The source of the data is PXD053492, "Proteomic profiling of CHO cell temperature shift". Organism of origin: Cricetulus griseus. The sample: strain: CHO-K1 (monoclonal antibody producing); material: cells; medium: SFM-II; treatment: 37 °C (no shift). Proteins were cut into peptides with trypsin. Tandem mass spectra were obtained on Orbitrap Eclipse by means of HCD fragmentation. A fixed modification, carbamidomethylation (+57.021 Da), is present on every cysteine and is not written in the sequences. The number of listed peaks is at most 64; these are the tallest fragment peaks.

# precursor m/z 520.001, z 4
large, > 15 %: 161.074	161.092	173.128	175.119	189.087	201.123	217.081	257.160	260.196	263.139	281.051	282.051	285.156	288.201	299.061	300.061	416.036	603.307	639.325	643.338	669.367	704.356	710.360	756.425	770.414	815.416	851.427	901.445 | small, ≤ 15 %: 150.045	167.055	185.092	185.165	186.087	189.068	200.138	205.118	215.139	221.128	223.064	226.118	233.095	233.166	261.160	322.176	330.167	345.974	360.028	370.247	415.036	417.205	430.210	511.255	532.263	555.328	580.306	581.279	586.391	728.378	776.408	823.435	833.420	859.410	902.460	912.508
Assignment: TSLDKIEEMEMTNSHLAK
Probability: 90%
Modified residues: none | Molecular formula: C86H145N23O32S2 | Monoisotopic mass: 2075.9867 Da | Intensity explained: 16% | Bonds covered: 7 of 17 | Measured neutral mass: 2075.975 Da
Fragment annotation: 555.33 y5; 669.37 y6; 770.41 y7; 901.45 y8; 581.28 y10^2; 189.09 b2; 417.21 b4; 200.14 y2-H2O; 201.12 y2-NH3; 161.09 a2